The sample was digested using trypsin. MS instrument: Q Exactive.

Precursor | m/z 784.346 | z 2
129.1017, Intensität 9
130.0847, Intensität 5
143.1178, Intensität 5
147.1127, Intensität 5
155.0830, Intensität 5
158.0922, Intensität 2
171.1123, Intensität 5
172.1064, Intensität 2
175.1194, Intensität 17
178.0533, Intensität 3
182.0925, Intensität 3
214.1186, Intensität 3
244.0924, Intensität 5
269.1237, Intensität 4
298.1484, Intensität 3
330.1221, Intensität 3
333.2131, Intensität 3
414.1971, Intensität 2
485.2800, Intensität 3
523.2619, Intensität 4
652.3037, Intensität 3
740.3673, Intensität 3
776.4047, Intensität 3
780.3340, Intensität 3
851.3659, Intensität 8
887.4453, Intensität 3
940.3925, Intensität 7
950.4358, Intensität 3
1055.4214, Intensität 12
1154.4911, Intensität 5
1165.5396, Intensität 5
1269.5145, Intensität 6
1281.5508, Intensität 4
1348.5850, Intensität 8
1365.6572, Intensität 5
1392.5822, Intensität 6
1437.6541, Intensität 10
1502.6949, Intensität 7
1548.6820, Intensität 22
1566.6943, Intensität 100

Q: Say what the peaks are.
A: 175.12 is y1 +R | 523.26 is y4 +AYN | 652.30 is y5 +E | 940.39 is y7 +C[Carbamidomethyl]Q | 1055.42 is y8 +D | 1154.49 is y9 +V | 1269.51 is y10 +D | 171.11 is b2 +GL | 414.20 is b4 +QD | 158.09 is y1-NH3 | 143.12 is a2

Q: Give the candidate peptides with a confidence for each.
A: GLQDVDC[Carbamidomethyl]QEAYNR (0.99)

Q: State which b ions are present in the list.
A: b2 and b4.

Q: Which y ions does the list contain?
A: y1, y4, y5, y7, y8, y9 and y10.

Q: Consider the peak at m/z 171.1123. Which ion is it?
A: Identity of m/z 171.1123: b2 - the first 2 residues (GL), charge 1+.